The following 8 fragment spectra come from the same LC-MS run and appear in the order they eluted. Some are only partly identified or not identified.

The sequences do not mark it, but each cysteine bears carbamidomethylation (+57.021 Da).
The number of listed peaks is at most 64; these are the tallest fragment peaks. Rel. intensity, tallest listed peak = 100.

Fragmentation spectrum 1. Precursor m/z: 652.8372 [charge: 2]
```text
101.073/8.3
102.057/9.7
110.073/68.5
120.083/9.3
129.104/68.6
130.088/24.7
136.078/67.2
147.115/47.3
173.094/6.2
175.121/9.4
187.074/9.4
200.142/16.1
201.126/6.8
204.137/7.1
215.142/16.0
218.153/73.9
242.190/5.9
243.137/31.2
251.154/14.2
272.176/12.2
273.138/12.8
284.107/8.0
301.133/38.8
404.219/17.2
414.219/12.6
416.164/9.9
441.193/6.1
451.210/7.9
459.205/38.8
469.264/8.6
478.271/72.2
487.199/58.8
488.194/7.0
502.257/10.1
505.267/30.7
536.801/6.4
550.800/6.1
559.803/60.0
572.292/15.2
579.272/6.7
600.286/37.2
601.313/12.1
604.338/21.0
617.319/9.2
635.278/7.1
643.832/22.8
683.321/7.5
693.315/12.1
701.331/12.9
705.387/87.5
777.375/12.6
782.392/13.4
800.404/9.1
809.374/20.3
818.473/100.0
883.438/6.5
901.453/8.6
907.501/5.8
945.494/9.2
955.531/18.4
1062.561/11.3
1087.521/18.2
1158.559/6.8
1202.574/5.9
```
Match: ADYHLTVTGEAK (confident)
Theoretical neutral mass: 1303.6408 Da | Protein: PTS N-acetylglucosamine transporter subunit IIABC (CKN69_05690, A0A5E9H5C4) | Species: Carnobacterium divergens | Specificity: one end was not made by the enzyme | Order taken from the database: G9-E10
Peak annotations: immonium E at 102.057, immonium H at 110.073, y1-H2O at 129.104, y1-NH3 at 130.088, immonium Y at 136.078, y1 at 147.115, b2 at 187.074, y2-H2O at 200.142, y2-NH3 at 201.126, internal LT at 215.142, y2 at 218.153, internal HL at 251.154, internal YH-CO at 273.138, internal YH at 301.133, y4 at 404.219, internal YHL at 414.219, internal DYH at 416.164, a4 at 459.205, y9-H2O++ at 469.264, y9++ at 478.271, b4 at 487.199, y5 at 505.267, y10-H2O++ at 550.800, y10++ at 559.803, a5 at 572.292, b5 at 600.286, y6 at 604.338, y11++ at 617.319, p-H2O++ at 643.832, b6-H2O at 683.321, b6 at 701.331, y7 at 705.387, b7-H2O at 782.392, b7 at 800.404, y8 at 818.473, b8-H2O at 883.438, b8 at 901.453, y9 at 955.531, b10 at 1087.521, b11 at 1158.559

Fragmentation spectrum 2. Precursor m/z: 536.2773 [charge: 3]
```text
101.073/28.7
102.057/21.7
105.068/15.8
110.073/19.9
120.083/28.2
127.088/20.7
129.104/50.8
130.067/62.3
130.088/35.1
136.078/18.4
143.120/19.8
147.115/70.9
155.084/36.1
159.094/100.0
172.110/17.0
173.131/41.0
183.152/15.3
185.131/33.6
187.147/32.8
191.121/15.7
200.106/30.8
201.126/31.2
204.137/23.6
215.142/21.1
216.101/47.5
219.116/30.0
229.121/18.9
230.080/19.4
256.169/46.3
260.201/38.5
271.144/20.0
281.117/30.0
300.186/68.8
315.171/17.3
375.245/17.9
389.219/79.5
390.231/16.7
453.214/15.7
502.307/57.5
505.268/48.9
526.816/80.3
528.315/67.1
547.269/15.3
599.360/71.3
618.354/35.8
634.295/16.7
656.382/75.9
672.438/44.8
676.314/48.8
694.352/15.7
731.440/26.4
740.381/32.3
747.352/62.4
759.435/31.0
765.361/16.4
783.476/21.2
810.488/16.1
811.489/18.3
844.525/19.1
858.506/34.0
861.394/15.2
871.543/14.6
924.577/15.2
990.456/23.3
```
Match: Q[Deamidated]GIQHEAWGPLGQGK (leaning) or QGIQ[Deamidated]HEAWGPLGQGK (doubtful)
The peaks do not settle the modification site.
Protein: Aldo/keto reductase (MX635_10690, A0AAW8RD79) | Species: Carnobacterium divergens
Peak annotations (best match): immonium Q at 101.073, a1 at 102.057, immonium H at 110.073, y1-H2O at 129.104, y1-NH3 at 130.088, y1 at 147.115, immonium W at 159.094, y2 at 204.137, y6++ at 300.186, y3-NH3 at 315.171, y4 at 389.219, y5 at 502.307, b5-H2O at 547.269, y6 at 599.360, y7 at 656.382, b6-H2O at 676.314, b7-H2O at 747.352, b7 at 765.361, b9-H2O at 990.456

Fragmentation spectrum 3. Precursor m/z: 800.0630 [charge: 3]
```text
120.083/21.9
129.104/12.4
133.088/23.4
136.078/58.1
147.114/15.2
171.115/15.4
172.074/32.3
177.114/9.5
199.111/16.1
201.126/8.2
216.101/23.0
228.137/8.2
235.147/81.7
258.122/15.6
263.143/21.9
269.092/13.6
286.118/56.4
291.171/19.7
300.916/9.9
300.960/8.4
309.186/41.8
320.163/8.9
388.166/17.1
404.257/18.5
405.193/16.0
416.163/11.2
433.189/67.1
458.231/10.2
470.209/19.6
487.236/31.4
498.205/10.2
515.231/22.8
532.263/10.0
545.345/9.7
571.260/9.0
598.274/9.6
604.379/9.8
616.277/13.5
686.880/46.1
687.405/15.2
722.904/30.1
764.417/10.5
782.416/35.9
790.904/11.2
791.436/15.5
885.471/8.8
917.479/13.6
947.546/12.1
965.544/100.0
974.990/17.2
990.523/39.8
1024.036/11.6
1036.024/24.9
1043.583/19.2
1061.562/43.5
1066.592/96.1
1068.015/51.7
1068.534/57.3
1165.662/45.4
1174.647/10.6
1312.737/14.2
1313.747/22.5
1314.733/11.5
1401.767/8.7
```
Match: VYGEDGGQM[Oxidation]PPKEADALTTFVR as its M+1 isotope (tentative)
Peak annotations: immonium F at 120.083, immonium Y at 136.078, a2 at 235.147, b2 at 263.143, b3 at 320.163, y13++ at 722.904, y17-CH4SO++ at 885.471, y17++ at 917.479, y18++ at 974.990, y20-CH4SO++ at 1036.024, y20++ at 1068.015

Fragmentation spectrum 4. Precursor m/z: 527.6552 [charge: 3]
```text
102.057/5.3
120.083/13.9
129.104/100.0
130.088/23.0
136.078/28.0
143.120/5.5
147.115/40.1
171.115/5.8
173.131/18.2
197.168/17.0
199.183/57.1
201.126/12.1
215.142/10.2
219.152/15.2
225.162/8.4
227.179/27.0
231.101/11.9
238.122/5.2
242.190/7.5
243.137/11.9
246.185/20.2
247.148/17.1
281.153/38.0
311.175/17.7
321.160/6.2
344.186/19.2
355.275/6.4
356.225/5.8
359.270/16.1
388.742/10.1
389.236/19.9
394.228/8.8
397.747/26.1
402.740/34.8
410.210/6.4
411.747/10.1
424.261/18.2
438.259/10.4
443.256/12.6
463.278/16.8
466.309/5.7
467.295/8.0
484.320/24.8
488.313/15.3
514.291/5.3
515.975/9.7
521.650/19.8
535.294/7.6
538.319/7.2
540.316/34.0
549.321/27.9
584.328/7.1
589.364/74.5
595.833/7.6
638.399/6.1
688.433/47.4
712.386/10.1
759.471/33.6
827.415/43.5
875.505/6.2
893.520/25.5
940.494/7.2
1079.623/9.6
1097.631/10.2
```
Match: KLLEPGT[Dehydrated]TAVTELVK (tentative) or KLLEPGTT[Dehydrated]AVTELVK (tentative)
The peaks do not settle the modification site.
Protein: Fructose-1,6-bisphosphate aldolase, class II (fba, A0A2R7ZQQ4) | Species: Carnobacterium divergens
Peak annotations (best match): immonium E at 102.057, y1-H2O at 129.104, y1-NH3 at 130.088, internal AV-CO at 143.120, y1 at 147.115, internal AV at 171.115, internal VT-CO at 173.131, internal LL-CO at 199.183, internal VT at 201.126, internal LE-CO at 215.142, b2-NH3 at 225.162, internal LL at 227.179, internal TE at 231.101, internal PGT[Dehydrated] at 238.122, b2 at 242.190, internal LE at 243.137, y2 at 246.185, internal TEL at 344.186, b3 at 355.275, internal LLE at 356.225, y3 at 359.270, b8-H2O++ at 402.740, internal PGT[Dehydrated]TA at 410.210, b8++ at 411.747, b9-H2O++ at 438.259, internal VTEL at 443.256, y9-H2O++ at 463.278, b4-H2O at 466.309, b4-NH3 at 467.295, b4 at 484.320, y4 at 488.313, p-H2O+++ at 521.650, b11-H2O++ at 538.319, y11-H2O++ at 540.316, y11++ at 549.321, y5 at 589.364, b6 at 638.399, y6 at 688.433, y7 at 759.471, b9-H2O at 875.505, b9 at 893.520, y11-H2O at 1079.623, y11 at 1097.631

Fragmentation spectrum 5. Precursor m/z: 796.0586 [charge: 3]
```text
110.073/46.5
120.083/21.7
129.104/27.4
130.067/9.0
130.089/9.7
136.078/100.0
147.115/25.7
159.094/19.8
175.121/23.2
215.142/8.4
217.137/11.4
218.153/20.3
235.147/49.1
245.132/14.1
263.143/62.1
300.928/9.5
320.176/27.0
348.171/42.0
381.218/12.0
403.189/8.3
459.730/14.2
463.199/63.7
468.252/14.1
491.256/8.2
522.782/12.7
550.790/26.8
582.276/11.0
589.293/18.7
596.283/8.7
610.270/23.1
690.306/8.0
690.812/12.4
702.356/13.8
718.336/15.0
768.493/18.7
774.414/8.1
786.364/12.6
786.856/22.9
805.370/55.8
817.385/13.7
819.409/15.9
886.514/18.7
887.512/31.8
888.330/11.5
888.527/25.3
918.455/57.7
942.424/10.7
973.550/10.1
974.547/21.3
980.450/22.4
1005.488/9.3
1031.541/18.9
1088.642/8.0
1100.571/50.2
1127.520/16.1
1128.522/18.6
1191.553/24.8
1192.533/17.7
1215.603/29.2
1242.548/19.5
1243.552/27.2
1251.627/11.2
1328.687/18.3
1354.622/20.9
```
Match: KGSPTYGQWEGYILSEYNHR as its M+1 isotope (confident)
Theoretical neutral mass: 2384.1186 Da | Protein: dTDP-4-dehydrorhamnose 3,5-epimerase (rfbC, A0A2R7ZXA5) | Species: Carnobacterium divergens | Order taken from the database: K1-Q8, Y17-H19
Peak annotations: immonium H at 110.073, immonium Y at 136.078, immonium W at 159.094, y1 at 175.121, y6++ at 403.189, y7++ at 459.730, y4 at 589.293, b11++ at 596.283, y5 at 718.336, y6 at 805.370, b8 at 819.409, y7 at 918.455, b9 at 1005.488, y8 at 1031.541, b11 at 1191.553, y10 at 1251.627, b12 at 1354.622

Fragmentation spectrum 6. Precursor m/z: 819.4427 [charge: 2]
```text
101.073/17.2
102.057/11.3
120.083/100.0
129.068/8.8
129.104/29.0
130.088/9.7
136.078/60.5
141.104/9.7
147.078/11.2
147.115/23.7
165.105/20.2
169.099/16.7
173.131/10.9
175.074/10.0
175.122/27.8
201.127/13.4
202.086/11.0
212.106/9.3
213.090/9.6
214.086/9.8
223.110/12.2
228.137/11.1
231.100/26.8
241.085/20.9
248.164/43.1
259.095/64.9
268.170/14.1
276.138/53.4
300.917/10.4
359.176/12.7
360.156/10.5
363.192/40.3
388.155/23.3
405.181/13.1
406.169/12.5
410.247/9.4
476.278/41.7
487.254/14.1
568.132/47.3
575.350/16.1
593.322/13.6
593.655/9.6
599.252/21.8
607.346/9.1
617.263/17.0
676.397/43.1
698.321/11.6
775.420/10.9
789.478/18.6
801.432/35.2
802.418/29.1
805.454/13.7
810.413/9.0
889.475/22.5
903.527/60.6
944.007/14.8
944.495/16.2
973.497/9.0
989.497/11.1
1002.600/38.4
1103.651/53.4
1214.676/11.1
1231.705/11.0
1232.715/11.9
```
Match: EEFQTVNITVIDTK as its M+1 isotope (confident)
Theoretical neutral mass: 1635.8356 Da | Order taken from the database: none
Peak annotations: immonium Q at 101.073, a1 at 102.057, immonium F at 120.083, y1-H2O at 129.104, y1-NH3 at 130.088, y1 at 147.115, internal TV-CO at 173.131, internal TV at 201.127, internal NI at 228.137, a2 at 231.100, b2-H2O at 241.085, y2 at 248.164, b2 at 259.095, internal FQ at 276.138, y3 at 363.192, b3-H2O at 388.155, internal EFQ at 405.181, b3 at 406.169, y4 at 476.278, y5 at 575.350, y11-H2O++ at 607.346, b5-H2O at 617.263, y6 at 676.397, y7 at 789.478, y8 at 903.527, y9 at 1002.600, y10 at 1103.651, y11-NH3 at 1214.676, y11 at 1231.705, y11 isotope at 1232.715

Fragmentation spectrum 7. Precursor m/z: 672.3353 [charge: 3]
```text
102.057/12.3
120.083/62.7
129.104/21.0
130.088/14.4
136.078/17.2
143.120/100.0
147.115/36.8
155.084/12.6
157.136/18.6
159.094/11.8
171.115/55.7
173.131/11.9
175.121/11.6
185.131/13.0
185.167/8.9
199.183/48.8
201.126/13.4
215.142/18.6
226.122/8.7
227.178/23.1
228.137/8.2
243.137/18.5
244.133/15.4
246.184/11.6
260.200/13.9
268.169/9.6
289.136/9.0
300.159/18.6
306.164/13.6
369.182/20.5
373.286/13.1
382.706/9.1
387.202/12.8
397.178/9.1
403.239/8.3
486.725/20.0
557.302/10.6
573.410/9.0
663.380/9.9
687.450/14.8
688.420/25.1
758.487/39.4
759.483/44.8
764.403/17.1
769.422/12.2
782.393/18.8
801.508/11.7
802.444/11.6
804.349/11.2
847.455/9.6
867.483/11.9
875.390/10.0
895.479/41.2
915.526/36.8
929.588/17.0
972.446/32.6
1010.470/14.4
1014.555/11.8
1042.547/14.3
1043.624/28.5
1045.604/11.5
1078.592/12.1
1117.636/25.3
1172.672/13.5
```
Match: YRLEGYLFPATYDYDK as its M+1 isotope (fairly confident)
Theoretical neutral mass: 2012.9520 Da | Protein: Endolytic murein transglycosylase (mltG, A0A7Z8CXL3) | Species: Carnobacterium divergens | Order taken from the database: Y1-Y6, T11-D15
Peak annotations: immonium E at 102.057, immonium F at 120.083, y1-H2O at 129.104, y1-NH3 at 130.088, immonium Y at 136.078, y1 at 147.115, y2-H2O at 244.133, internal LEG at 300.159, y8++ at 486.725, b6 at 782.393, y6 at 804.349, a7 at 867.483, y7 at 875.390, b7 at 895.479, y8 at 972.446, a8 at 1014.555, b8 at 1042.547

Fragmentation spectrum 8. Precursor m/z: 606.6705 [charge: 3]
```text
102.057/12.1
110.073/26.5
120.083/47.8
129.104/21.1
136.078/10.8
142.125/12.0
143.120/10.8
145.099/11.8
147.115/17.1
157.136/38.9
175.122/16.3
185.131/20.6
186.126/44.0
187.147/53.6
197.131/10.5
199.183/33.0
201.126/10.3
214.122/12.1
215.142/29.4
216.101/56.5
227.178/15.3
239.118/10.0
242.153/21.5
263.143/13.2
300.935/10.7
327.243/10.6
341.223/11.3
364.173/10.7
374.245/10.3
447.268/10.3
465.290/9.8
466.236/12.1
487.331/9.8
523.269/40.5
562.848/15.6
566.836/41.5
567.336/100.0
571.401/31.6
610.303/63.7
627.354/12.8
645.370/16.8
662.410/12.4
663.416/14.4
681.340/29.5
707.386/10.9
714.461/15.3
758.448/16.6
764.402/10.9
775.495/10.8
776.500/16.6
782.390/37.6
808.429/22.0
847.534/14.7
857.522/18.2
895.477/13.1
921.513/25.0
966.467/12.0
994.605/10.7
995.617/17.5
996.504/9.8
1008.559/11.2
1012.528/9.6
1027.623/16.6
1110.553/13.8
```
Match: LTEVDHLLITASGGSFR as its M+2 isotope (confident)
Theoretical neutral mass: 1814.9527 Da | Protein: 1-deoxy-D-xylulose 5-phosphate reductoisomerase (dxr, A0A7Z8CXP3) | Species: Carnobacterium divergens | Order taken from the database: L1-T2, E3-L7, G13-F16
Peak annotations: immonium E at 102.057, immonium H at 110.073, immonium F at 120.083, y1 at 175.122, a2 at 187.147, b2-H2O at 197.131, b2 at 215.142, internal ASG at 216.101, y5 at 523.269, y6 at 610.303, y7 at 681.340, y8 at 782.390, b7 at 808.429, y9 at 895.477, b8 at 921.513, y10 at 1008.559

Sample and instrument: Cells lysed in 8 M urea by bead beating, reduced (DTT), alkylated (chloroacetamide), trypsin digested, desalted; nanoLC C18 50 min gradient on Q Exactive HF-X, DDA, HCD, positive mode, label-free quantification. Experimental condition: material: bacterial cells; medium: meat simulation medium; time: exponential growth phase. Digest: trypsin. The measurements used Q Exactive HF-X as the mass spectrometer and HCD for fragmentation.